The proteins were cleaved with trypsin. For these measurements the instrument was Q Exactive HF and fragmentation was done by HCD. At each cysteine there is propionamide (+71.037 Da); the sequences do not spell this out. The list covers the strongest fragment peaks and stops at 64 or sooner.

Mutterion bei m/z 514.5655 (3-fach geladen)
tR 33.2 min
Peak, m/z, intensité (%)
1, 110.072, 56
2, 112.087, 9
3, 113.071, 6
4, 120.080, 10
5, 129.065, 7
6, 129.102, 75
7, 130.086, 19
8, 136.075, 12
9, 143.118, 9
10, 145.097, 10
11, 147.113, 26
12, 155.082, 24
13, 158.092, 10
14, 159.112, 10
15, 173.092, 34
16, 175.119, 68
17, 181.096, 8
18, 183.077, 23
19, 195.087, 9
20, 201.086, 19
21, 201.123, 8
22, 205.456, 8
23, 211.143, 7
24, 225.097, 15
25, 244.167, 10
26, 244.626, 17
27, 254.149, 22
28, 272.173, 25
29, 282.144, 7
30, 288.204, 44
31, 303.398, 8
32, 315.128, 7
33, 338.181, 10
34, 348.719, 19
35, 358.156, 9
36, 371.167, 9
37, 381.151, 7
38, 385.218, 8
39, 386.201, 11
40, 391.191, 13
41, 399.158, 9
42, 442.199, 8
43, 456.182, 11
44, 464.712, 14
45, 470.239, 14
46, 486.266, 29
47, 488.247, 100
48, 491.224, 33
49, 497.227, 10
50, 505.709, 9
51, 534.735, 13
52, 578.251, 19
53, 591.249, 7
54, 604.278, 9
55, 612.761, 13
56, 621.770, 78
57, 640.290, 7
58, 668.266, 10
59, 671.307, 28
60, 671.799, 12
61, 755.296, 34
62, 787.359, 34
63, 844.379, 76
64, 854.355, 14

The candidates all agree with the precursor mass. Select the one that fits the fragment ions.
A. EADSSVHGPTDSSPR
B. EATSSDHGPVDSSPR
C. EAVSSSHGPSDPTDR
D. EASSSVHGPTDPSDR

EAVSSSHGPSDPTDR, candidate C.

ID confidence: 99%
Labelled peaks: 110.07 [imm. H] | 112.09 [imm. R-NH3] | 155.08 [internal GP] | 158.09 [y1-NH3] | 173.09 [a2] | 175.12 [y1] | 183.08 [b2-H2O] | 195.09 [internal HG] | 201.09 [b2] | 225.10 [internal SH] | 244.63 [y4++] | 282.14 [b3-H2O] | 391.19 [y3] | 470.24 [y4-H2O] | 488.25 [y4] | 491.22 [y9++] | 534.74 [y10++] | 578.25 [y11++] | 612.76 [y12-H2O++] | 621.77 [y12++] | 671.31 [y13++] | 787.36 [y7] | 844.38 [y8]